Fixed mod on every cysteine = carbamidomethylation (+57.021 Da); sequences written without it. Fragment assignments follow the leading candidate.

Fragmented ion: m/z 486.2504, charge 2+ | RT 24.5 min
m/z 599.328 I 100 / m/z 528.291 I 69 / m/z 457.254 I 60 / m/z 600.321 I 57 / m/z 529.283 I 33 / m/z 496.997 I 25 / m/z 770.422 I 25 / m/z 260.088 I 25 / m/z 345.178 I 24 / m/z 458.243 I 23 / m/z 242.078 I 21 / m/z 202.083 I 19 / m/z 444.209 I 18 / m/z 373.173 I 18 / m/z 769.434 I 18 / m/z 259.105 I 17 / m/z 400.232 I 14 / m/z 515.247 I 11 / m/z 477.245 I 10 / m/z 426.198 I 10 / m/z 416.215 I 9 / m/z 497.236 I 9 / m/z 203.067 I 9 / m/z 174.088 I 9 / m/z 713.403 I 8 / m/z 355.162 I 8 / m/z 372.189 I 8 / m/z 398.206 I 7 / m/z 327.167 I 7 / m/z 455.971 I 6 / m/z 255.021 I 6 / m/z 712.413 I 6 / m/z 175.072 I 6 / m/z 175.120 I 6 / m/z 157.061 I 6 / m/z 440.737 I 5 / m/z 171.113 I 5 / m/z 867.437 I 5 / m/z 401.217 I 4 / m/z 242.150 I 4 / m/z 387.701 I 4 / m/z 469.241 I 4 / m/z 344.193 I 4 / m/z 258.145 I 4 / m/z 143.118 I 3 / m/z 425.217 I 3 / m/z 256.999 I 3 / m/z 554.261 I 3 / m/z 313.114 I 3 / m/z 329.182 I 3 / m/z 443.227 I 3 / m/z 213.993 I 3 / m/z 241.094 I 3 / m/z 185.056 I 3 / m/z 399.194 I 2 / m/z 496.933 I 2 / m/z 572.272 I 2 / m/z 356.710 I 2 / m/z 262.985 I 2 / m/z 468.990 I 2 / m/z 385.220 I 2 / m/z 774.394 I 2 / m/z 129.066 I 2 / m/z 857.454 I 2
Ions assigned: y6 at 599.33, y5 at 528.29, y4 at 457.25, b3 at 260.09, a4 at 345.18, b3-H2O at 242.08, b5 at 444.21, b4 at 373.17, y8 at 769.43, y3 at 400.23, b6 at 515.25, p-H2O++ at 477.25, b5-H2O at 426.20, a5 at 416.22, b6-H2O at 497.24, b2 at 203.07, b4-H2O at 355.16, y7 at 712.41, a2 at 175.07, y1 at 175.12, internal GL at 171.11, internal GLA at 242.15, internal SGL at 258.15, internal GL-CO at 143.12, b7-H2O at 554.26, internal SGLA at 329.18, b2-H2O at 185.06, b7 at 572.27, y7++ at 356.71, y8++ at 385.22, internal AG at 129.07
Rank 1: N[Deamidated]SGLAAGPQR, probability 0.99
PTMs: deamidation on N1; Molecular formula: C39H66N14O15; Calculated monoisotopic mass: 970.4832 Da; Source protein: Coiled-coil domain-containing protein 120 (CCDC120, Q96HB5); Protein positions: 566-575; Protein's organism: Homo sapiens; Observed mass: 970.486 Da

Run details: The sample under study is from Homo sapiens. Proteins were subjected to digestion with trypsin. Fragmentation used: HCD.